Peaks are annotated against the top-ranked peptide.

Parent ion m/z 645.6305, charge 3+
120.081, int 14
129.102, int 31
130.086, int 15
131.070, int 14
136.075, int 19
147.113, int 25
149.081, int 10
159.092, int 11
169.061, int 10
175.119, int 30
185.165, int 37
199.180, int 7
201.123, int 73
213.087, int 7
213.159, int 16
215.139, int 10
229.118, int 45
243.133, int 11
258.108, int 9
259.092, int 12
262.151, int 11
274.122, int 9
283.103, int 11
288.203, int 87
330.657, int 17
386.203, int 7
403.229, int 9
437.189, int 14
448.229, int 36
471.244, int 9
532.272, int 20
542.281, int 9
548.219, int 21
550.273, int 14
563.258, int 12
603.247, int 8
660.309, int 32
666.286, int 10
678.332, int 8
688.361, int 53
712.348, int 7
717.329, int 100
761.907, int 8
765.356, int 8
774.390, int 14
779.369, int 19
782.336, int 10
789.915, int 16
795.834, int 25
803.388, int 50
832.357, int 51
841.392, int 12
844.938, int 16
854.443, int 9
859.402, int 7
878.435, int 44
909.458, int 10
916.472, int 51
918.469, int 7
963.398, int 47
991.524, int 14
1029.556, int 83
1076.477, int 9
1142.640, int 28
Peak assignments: 159.092 (immonium W); 175.119 (y1); 185.165 (a2); 213.159 (b2); 262.151 (y2); 330.657 (y5++); 448.229 (y3); 471.244 (b4); 542.281 (b5); 563.258 (y4); 660.309 (y5); 712.348 (b7-H2O); 717.329 (y6); 832.357 (y7); 841.392 (b8-H2O); 859.402 (b8); 963.398 (y8); 1076.477 (y9)
Likeliest peptide: IVEEATSEIMDGPDWSR
ID confidence: very strong
Other candidates: none close
Modified residues: none; Calculated monoisotopic mass: 1933.8728 Da; Precursor error: -1.6 ppm; Share of listed intensity explained: 31%; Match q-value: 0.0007; Observed mass: 1933.870 Da; Order not fixed by the main ion series: I1-V2, T6-E8
Probably co-isolated: VEQGGANHILLDGVEDLR/3 at m/z 645.67, with 229.118 (b2); 288.203 (y2); 403.229 (y3); 532.272 (y4); 688.361 (y6); 803.388 (y7); 916.472 (y8); 1029.556 (y9); 1142.640 (y10)

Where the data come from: Material from Marchantia polymorpha was analysed. Proteins were subjected to digestion with trypsin. For these measurements the instrument was Orbitrap Exploris 480 and fragmentation was done by HCD.